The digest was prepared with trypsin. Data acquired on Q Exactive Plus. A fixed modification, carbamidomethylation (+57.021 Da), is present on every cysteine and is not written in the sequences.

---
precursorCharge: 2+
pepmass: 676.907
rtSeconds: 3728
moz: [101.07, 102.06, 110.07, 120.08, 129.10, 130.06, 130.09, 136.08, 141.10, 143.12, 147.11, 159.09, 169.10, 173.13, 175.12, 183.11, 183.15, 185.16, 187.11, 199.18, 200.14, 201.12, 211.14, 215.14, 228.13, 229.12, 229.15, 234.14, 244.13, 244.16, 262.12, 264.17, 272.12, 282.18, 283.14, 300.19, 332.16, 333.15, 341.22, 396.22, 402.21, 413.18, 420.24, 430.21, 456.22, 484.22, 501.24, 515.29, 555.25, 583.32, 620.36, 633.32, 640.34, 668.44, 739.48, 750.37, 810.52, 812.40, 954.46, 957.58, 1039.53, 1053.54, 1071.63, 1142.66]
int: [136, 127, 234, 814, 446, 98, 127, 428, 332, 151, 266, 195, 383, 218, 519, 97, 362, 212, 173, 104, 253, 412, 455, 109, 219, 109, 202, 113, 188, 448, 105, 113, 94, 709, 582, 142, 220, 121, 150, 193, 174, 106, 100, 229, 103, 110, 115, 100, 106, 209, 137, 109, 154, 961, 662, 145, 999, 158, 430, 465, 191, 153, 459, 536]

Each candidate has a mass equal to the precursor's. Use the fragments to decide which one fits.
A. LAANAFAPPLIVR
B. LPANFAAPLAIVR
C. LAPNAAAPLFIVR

Answer: B

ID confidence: 99%
Peak assignments: 175.12 (y1+), 668.44 (y6+), 739.48 (y7+), 810.52 (y8+), 957.58 (y9+), 1071.63 (y10+), 1142.66 (y11+), 620.36 (y12++), 211.14 (b2+), 282.18 (b3+), 396.22 (b4+), 264.17 (b3-H2O+), 183.15 (a2+), 141.10 (internal PA-CO), 169.10 (internal PA), 262.12 (internal NF), 283.14 (internal PAN), 333.15 (internal ANF), 430.21 (internal PANF), 501.24 (internal PANFA), 120.08 (immonium F)